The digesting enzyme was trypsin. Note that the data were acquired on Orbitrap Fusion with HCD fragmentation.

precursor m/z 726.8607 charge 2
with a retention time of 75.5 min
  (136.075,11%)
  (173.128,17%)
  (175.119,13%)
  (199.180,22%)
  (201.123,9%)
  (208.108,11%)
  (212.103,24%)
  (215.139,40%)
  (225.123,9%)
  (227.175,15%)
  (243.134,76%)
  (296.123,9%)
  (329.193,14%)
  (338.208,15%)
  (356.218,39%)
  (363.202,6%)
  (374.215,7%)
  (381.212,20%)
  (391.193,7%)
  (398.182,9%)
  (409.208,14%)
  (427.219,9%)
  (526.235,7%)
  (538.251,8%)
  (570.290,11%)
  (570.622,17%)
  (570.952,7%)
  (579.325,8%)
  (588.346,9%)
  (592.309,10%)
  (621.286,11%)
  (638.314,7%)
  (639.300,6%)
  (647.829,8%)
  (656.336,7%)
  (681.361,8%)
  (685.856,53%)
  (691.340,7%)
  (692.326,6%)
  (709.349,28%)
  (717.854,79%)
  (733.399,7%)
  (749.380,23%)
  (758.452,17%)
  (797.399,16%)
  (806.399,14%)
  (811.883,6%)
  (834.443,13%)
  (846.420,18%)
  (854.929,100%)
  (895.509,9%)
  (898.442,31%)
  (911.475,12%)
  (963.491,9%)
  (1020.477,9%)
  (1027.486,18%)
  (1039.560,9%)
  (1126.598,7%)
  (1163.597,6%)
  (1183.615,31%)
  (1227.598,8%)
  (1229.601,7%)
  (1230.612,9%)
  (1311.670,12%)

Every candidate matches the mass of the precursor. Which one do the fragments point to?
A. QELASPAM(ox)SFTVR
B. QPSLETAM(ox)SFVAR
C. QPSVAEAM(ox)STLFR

QPSLETAM(ox)SFVAR, option B. The number of matched b and y ions is 1 for A, 7 for B and 2 for C.

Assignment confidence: near certain
Ions assigned: prec-H2O++ at 717.85; y(8) at 898.44; b(7)-H2O at 709.35; y(9) at 1027.49; y(7) at 797.40; b(4)-NH3 at 409.21; y(8)-CH4SO at 834.44; y(1) at 175.12; b(2)-H2O at 208.11; y(9)-CH4SO at 963.49; b(3)-NH3 at 296.12; internal-PSLE at 427.22; b(5)-NH3 at 538.25; y(5) at 579.33; y(11) at 1227.60; b(6)-H2O at 638.31; y(7)-CH4SO at 733.40; b(6) at 656.34; y(11)-CH4SO at 1163.60; b(6)-NH3 at 639.30